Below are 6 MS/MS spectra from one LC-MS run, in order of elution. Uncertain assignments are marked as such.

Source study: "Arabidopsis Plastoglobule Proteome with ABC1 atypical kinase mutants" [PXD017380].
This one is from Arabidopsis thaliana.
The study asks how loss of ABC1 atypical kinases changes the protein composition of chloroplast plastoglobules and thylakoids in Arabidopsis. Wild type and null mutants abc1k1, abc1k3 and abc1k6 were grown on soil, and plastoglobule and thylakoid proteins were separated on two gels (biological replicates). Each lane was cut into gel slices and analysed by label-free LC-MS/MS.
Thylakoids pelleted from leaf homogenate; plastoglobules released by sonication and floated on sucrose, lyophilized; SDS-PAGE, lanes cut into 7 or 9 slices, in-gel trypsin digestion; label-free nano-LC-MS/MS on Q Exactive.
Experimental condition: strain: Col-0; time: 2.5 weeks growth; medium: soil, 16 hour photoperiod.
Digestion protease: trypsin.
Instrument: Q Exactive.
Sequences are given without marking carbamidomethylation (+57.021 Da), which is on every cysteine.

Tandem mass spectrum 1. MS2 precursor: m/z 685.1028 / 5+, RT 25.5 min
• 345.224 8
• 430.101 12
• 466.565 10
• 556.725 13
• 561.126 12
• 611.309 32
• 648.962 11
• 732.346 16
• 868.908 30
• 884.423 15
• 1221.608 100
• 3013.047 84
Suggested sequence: IGEHM[+15.9949]SGGSGGGSAPGGGSEGGSDQAPEAEYEEVKK, about even
Precursor neutral mass: 3420.478 Da
Peak assignments: b13-H2O++ 556.725, y10++ 611.309, y16++ 868.908, y10+ 1221.608

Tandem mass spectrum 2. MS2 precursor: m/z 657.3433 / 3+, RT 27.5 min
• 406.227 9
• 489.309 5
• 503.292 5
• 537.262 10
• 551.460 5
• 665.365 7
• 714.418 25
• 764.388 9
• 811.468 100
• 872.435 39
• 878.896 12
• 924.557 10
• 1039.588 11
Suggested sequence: ILSESSQDADLPPQVDKK, highly likely
Bonds covered: 7 of 17; Precursor neutral mass: 1969.008 Da
Peak assignments: y4+ 489.309, internal PPQVDK 665.365, y6+ 714.418, y14++ 764.388, y7+ 811.468, y16++ 872.435, y8+ 924.557, y9+ 1039.588

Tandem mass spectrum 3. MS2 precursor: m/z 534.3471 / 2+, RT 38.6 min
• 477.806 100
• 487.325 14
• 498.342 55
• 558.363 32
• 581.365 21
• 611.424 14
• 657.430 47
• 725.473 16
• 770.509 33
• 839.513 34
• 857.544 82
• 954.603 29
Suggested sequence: IPSIVALINK, almost certain
Bonds covered: 6 of 9; From protein: Phragmoplastin DRP1C (DRP1C, Q8LF21); Precursor neutral mass: 1066.680 Da
Peak assignments: y9++ 477.806, y4+ 487.325, y5+ 558.363, b6+ 581.365, y6+ 657.430, y7+ 770.509, y8+ 857.544, y9+ 954.603
Probably co-isolated: DLNNLPLLR [z=2] - y4+ 498.342, y5+ 611.424, y6+ 725.473, y7+ 839.513

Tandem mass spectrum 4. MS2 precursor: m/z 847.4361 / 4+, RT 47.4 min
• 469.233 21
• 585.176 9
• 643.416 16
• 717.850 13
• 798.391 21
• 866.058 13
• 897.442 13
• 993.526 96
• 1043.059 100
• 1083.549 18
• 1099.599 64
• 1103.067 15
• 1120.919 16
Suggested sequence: DEPLEEISEFLVDNDDVLDKESIVSALKPK, about even
Precursor neutral mass: 3385.715 Da
Peak assignments: internal EPLE 469.233, y6+ 643.416, y18++ 993.526, y19++ 1043.059, y20++ 1099.599

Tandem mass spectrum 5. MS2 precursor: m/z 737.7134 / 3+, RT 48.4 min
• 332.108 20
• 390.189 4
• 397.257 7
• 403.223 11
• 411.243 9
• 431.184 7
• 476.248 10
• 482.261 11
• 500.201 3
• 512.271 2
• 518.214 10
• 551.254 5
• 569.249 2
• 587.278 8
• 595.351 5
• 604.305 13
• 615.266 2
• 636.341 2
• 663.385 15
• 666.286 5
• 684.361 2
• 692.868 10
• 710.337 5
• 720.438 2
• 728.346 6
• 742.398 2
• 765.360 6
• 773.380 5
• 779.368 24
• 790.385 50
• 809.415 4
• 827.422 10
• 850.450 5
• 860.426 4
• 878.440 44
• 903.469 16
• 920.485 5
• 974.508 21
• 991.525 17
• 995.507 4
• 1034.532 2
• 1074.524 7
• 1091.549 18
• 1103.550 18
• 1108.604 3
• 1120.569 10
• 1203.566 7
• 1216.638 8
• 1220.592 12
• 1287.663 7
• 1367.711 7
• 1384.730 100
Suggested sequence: DTDVSPIVPALEAIWQNSAGK, highly likely
Bonds covered: 14 of 20; Precursor neutral mass: 2210.118 Da
Peak assignments: b3+ 332.108, b4+ 431.184, y5+ 476.248, internal PALEA 482.261, b5-H2O+ 500.201, b5+ 518.214, y6-NH3+ 587.278, y6+ 604.305, b6+ 615.266, y13-NH3++ 684.361, y13++ 692.868, b7-H2O+ 710.337, b7+ 728.346, y14++ 742.398, y7+ 790.385, b8-H2O+ 809.415, b8+ 827.422, y8+ 903.469, y9+ 974.508, b10+ 995.507, y10+ 1103.550, b11+ 1108.604, y11+ 1216.638, y12+ 1287.663, y13-NH3+ 1367.711, y13+ 1384.730
Probably co-isolated: LGEHNIDVLEGNEQFINAAK [z=3] - y6+ 663.385, b7+ 779.368, b8+ 878.440, y8+ 920.485, b9+ 991.525, y9+ 1034.532, y10+ 1091.549, b10+ 1120.569, y11+ 1220.592

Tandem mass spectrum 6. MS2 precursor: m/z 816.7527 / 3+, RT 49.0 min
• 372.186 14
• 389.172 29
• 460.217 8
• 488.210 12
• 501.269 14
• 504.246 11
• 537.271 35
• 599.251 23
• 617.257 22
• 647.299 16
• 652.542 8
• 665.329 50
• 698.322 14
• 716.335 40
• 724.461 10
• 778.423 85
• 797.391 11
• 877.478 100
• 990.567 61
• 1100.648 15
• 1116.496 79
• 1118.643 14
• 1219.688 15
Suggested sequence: EVVCEVVEGDITQLVIQFQDK, almost certain
Bonds covered: 11 of 20; Precursor neutral mass: 2447.236 Da
Peak assignments: y3-H2O+ 372.186, b4+ 488.210, y4+ 537.271, b5-H2O+ 599.251, b5+ 617.257, y5+ 665.329, b6-H2O+ 698.322, b6+ 716.335, y6+ 778.423, b7-H2O+ 797.391, y7+ 877.478, y8+ 990.567, b10+ 1116.496, y9+ 1118.643, y10+ 1219.688